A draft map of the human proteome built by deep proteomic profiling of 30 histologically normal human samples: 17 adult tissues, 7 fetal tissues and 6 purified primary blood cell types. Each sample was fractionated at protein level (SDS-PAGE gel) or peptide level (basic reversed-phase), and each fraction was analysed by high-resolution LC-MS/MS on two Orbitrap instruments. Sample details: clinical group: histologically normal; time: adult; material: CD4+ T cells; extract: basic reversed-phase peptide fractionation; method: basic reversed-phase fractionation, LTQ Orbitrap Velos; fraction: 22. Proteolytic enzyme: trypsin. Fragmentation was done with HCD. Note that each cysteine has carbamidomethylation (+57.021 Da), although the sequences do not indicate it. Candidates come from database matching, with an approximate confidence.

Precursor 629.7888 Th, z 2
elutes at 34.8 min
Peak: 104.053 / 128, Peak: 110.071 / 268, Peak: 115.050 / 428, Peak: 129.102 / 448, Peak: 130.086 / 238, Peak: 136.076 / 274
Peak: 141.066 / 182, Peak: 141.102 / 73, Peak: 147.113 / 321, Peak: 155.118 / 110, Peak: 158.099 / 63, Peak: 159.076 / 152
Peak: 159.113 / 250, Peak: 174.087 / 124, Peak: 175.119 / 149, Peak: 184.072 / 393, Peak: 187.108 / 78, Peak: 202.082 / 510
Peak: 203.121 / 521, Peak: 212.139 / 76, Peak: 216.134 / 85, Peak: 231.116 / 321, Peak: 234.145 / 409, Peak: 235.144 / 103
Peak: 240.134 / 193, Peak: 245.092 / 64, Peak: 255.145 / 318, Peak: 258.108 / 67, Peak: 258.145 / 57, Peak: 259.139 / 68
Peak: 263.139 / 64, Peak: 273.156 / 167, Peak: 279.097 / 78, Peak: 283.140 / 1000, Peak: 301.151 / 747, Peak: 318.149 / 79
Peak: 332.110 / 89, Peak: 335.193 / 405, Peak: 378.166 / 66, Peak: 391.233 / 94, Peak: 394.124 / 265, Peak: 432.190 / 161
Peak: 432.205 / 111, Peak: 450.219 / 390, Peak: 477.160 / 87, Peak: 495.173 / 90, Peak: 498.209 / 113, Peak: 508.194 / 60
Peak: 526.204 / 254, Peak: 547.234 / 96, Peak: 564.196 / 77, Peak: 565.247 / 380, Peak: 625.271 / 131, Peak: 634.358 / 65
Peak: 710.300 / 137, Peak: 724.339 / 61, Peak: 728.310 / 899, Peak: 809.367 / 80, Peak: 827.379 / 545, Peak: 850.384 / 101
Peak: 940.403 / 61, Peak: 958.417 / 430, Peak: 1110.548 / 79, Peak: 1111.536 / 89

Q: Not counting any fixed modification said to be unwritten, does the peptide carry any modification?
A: Yes, it carries carbamylation on the N-terminus.

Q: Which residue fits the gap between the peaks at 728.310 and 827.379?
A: The two peaks differ by 99.069; this matches valine (V), residue mass 99.068.

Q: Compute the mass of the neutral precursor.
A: With 1.00728 as the proton mass, (m/z − 1.00728) × 2 = 1257.563 Da.

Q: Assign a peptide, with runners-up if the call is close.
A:
  [Carbamyl]-ASVMVYDDTSK [almost certain]

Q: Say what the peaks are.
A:
147.11	y1
234.15	y2
335.19	y3
450.22	y4
565.25	y5
728.31	y6
827.38	y7
958.42	y8
115.05	b1
202.08	b2
301.15	b3
432.19	b4
129.10	y1-H2O
130.09	y1-NH3
216.13	y2-H2O
432.21	y4-H2O
547.23	y5-H2O
710.30	y6-H2O
809.37	y7-H2O
940.40	y8-H2O
184.07	b2-H2O
283.14	b3-H2O
174.09	a2
273.16	a3
159.11	SV-CO internal
187.11	SV internal
203.12	VM-CO internal
231.12	VM internal
235.14	VY-CO internal
263.14	VY internal
279.10	YD internal
318.15	SVM internal
332.11	DDT internal
378.17	VYD internal
394.12	YDD internal
495.17	YDDT internal
104.05	imm M
136.08	imm Y